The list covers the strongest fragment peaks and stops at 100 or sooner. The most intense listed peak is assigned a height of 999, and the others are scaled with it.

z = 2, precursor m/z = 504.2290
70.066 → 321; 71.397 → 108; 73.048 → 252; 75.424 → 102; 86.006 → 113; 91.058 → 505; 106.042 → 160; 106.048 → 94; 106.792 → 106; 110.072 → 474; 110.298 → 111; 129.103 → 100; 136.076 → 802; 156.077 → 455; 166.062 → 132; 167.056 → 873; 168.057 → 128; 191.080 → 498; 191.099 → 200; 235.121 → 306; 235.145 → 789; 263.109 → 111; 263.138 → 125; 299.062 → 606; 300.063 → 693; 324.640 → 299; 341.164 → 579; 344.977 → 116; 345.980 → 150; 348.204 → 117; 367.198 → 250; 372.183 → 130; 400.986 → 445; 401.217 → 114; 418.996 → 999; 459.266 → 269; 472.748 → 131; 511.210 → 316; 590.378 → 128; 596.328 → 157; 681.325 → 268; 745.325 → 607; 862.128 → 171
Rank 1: YVPHHM(+15.99)AH, 0.98
Mods: oxidation on M6 | Molecular formula: C45H62N14O11S | Calculated mass: 1006.4443 Da | Error: -0.9 ppm | Bonds covered: 4 of 7 | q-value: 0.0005 | Protein match: Decarbamoylnovobiocin carbamoyltransferase (novN, A0ABY3YVV6) | Residues: 121-128 | Neutral mass: 1006.443 Da
Annotated peaks: 70.066 imm(P), 110.072 imm(H), 136.076 imm(Y), 156.077 y1, 235.145 a2, 263.138 b2, 324.640 y5++, 511.210 y4, 681.325 y6-CH4SO, 745.325 y6

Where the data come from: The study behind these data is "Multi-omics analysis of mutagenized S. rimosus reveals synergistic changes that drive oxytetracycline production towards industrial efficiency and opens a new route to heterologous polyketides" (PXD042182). The sample under study is from Streptomyces rimosus subsp. rimosus. Sample conditions: material: cells. Protease for the digest: trypsin. Mass spectrometer: Q Exactive HF. The peak lists were processed by MaxQuant, which moves fragments of known charge to their 1+ m/z.